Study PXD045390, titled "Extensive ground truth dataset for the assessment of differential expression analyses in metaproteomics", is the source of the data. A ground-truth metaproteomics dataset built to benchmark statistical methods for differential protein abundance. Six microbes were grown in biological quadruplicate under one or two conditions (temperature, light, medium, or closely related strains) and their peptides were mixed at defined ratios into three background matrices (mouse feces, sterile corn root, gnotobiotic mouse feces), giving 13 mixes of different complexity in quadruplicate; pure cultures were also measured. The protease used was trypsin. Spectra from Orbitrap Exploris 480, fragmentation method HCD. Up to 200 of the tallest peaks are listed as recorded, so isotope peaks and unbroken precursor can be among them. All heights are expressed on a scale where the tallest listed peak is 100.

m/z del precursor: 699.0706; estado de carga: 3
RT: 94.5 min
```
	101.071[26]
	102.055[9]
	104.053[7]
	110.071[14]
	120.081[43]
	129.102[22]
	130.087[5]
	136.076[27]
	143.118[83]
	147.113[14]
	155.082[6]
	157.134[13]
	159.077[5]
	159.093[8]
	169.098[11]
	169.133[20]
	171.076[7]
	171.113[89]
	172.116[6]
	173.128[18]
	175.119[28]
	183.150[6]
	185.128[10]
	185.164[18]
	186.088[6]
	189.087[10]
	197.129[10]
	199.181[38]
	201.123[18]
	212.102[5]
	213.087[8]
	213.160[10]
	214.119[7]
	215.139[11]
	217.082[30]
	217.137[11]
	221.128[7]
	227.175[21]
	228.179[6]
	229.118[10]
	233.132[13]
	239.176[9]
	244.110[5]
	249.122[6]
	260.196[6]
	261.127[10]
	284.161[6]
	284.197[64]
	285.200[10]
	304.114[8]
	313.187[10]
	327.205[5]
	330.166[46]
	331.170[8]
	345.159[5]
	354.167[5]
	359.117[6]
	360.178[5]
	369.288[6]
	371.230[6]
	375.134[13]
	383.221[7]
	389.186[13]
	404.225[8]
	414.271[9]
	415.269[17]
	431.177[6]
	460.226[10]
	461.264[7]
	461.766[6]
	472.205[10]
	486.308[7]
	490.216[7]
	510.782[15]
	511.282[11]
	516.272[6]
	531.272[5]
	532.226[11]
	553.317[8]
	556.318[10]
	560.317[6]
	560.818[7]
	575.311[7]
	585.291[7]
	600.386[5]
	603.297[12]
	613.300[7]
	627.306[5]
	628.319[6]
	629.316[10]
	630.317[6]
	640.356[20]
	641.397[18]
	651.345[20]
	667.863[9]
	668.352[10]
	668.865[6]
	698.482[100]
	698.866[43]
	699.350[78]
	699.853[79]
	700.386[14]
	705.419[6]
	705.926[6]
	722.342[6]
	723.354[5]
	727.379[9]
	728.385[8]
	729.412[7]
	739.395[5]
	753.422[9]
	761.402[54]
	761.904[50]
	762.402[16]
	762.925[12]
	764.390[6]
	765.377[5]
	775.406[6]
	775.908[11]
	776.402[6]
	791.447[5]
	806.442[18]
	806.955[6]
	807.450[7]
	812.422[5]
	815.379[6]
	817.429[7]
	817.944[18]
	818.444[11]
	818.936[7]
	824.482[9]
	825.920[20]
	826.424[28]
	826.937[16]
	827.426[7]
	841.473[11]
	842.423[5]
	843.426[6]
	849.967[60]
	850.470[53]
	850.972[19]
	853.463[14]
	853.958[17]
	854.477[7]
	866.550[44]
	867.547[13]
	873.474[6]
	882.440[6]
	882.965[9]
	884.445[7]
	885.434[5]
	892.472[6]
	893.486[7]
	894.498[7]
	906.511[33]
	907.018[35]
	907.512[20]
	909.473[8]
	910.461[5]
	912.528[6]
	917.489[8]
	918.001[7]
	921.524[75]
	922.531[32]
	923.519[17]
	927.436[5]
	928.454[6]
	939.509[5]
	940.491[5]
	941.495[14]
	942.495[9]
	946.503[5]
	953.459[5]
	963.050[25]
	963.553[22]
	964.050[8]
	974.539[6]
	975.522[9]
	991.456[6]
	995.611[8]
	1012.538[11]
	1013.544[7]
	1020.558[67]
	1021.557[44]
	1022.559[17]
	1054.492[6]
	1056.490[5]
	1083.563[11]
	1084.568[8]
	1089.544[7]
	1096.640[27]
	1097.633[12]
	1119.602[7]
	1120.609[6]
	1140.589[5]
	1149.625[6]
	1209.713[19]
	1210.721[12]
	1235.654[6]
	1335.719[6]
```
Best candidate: AVLLSSDSILTEPKPGVQIK [very strong, 99%]
Mods: none | Elemental formula: C94H163N23O30 | Monoisotopic mass: 2094.1936 Da | Error: -1.7 ppm | Bond coverage: 13 of 19 | Residues the ladder does not order: A1-V2, S8-I9, T11-E12, P13-K14, P15-V17
Matched peaks:
- 171.113: b2
- 143.118: a2
- 284.197: b3
- 849.967: y16(2+)
- 850.470: y16(2+)+i
- 866.550: y8
- 907.018: y17(2+)+i
- 906.511: y17(2+)
- 1096.640: y10
- 101.071: immonium Q
- 963.050: y18(2+)
- 963.553: y18(2+)+i
- 129.102: y1-H2O
- 907.512: y17(2+)+2i
- 1209.713: y11
- 850.972: y16(2+)+2i
- 641.397: y6
- 806.442: y15(2+)
- 147.113: y1
- 867.547: y8+i
- 762.925: y14(2+)
- 1210.721: y11+i
- 285.200: b3+i
- 668.352: b7-H2O
- 102.055: immonium E
- 964.050: y18(2+)+2i
- 854.477: b17(2+)
- 371.230: y3-NH3
- 172.116: b2+i
- 705.419: y13(2+)
- 260.196: y2
- 705.926: y13(2+)+i
- 130.087: y1-NH3
Probable co-eluting peptide: LVHTEAPGSNTFEMQDIPAISAVAHR (4+), giving y1 175.119, b2 213.160, y5 553.317, y6 640.356, b6 651.345, y9 921.524